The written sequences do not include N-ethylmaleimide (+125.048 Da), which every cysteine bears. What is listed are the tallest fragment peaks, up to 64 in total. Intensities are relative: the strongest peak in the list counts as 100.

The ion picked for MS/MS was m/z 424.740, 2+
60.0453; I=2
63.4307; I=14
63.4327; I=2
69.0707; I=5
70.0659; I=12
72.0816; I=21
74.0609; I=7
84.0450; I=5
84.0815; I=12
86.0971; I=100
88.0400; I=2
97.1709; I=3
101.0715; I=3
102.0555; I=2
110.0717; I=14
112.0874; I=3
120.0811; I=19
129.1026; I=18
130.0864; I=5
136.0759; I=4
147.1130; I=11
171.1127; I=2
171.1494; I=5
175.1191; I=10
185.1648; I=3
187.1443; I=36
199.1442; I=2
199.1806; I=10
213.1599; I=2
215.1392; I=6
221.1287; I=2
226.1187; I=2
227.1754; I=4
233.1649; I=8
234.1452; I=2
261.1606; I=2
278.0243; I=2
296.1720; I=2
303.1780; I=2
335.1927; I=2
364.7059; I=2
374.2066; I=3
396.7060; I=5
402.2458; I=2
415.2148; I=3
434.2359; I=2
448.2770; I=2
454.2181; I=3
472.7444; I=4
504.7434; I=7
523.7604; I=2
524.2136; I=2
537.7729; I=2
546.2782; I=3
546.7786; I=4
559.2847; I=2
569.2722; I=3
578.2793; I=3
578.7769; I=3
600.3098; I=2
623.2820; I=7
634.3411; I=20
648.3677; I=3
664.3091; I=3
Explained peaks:
y(1) +K	147.1130
y(2) +S	234.1452
y(3) +T	335.1927
y(4) +L	448.2770
y(6) +GE	634.3411
b(2) +TI	215.1392
y(1)-H2O	129.1026
y(1)-NH3	130.0864
a(1)	74.0609
a(2)	187.1443
int. IG	171.1127
imm. S	60.0453
imm. E-H2O	84.0450
imm. K-NH3	84.0815
imm. L/I	86.0971
imm. E	102.0555
Possible peptides:
1. TIGELTSK [firm, 99%]
Modifications: none
Elemental formula: C36H65N9O14
Backbone bonds with an ion: 5 of 7
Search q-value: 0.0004
Neutral mass: 847.465 Da
Order taken from the database: T1-I2, G3-E4

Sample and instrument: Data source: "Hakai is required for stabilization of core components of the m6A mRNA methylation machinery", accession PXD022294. Material from Drosophila melanogaster was analysed. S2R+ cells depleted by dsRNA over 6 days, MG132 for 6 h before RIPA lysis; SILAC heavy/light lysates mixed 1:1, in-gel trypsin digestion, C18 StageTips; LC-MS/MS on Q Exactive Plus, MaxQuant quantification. Protein cleavage by trypsin. Mass spectrometer: Q Exactive Plus. Fragmentation method: HCD.